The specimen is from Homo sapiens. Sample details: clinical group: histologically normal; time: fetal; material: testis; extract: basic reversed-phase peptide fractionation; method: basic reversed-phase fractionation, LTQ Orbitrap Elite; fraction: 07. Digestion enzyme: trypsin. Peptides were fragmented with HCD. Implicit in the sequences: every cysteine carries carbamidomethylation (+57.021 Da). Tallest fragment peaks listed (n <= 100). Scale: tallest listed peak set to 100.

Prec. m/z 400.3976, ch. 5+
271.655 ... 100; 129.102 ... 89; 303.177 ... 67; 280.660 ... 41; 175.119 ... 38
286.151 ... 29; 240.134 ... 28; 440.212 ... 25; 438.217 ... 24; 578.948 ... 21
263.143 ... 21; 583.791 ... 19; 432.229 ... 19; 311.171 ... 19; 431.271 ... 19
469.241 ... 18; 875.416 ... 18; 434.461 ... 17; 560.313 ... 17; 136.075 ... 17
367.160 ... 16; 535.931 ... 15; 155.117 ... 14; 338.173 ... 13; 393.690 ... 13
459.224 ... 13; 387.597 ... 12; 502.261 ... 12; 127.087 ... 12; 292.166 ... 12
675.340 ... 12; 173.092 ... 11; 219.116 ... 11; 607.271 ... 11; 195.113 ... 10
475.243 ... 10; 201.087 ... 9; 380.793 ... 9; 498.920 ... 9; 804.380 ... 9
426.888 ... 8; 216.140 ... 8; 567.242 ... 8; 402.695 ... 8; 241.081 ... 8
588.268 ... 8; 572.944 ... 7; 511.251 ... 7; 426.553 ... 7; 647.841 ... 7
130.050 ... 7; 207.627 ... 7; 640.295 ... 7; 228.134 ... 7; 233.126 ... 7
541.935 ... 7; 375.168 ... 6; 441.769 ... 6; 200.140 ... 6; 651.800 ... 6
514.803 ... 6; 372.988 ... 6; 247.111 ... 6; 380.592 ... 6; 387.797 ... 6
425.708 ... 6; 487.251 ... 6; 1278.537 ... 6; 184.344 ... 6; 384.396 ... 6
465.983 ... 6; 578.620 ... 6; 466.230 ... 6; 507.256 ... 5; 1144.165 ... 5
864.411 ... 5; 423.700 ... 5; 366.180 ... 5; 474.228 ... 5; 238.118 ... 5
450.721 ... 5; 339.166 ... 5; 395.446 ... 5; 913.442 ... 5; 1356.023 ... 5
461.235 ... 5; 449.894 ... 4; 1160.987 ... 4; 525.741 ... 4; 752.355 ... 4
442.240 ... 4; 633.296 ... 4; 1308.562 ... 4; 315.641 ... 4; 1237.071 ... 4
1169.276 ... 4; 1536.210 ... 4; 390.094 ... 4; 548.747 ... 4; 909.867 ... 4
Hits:
1. M[+15.9949]VQEAEKYKAEDEKQR, secure
Modifications: oxidation on M1; Precursor error: -0.4 ppm; Intensity explained: 55%; Cleavages seen: 14 of 15; From protein: Heat shock cognate 71 kDa protein (HSPA8, P11142); Position in protein: 518-533; Taxon: Homo sapiens; Measured neutral mass: 1996.952 Da; Residues whose order the peaks leave open: M1-V2
What each peak is:
mz,ion
271.66,y4-18^2
303.18,y2
280.66,y4^2
175.12,y1
286.15,y2-17
440.21,b4-64
438.22,y7^2
583.79,y9^2
432.23,y10^3
311.17,b3-64
431.27,y3
875.42,y7
560.31,y4
136.08,Imm-Y
338.17,y5^2
393.69,y6-18^2
387.60,precursor-64^5
502.26,y8^2
292.17,int KY
675.34,y5
173.09,int EA-28
219.12,a2
475.24,y11^3
201.09,int EA
498.92,y12^3
804.38,y6
216.14,y3^2
402.70,y6^2
511.25,b5-64
647.84,y10^2
207.63,y3-17^2
640.30,b6-64
228.13,int VQ
541.94,y13^3
375.17,b3
200.14,int KA
247.11,b2
387.80,precursor-64^5 M+1